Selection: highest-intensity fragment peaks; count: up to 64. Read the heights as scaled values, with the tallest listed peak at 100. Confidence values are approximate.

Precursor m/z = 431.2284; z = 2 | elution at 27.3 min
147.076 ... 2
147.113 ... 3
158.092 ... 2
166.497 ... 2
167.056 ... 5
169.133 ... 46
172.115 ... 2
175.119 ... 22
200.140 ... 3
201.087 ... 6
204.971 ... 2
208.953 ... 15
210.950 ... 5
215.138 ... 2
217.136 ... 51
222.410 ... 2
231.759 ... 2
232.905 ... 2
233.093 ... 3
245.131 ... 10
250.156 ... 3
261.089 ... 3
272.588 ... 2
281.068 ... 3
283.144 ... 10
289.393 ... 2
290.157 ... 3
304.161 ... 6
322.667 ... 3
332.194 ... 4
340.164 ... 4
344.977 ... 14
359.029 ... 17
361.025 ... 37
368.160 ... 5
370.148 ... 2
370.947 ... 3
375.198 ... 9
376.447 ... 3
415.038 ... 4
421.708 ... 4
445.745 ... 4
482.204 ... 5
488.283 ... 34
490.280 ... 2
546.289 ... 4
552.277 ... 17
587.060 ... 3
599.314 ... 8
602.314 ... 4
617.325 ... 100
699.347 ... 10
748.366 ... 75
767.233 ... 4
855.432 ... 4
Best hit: IMELAER (confidence 99%)
Modified residues: none; Theoretical neutral mass: 860.4426 Da; Precursor error: -0.4 ppm; Explained intensity: 55%; Backbone bonds with an ion: 6 of 6; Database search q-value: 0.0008; Observed mass: 860.442 Da; Order taken from the database: none
Ions assigned: y(1)-NH3 at 158.092 | y(1) at 175.119 | int. AE at 201.087 | a(2) at 217.136 | int. ME-CO at 233.093 | b(2) at 245.131 | int. ME at 261.089 | y(2) at 304.161 | y(3) at 375.198 | y(4) at 488.283 | y(5)-H2O at 599.314 | y(5) at 617.325 | y(6) at 748.366

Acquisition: The analysed material came from Arabidopsis thaliana. The sample was digested using trypsin.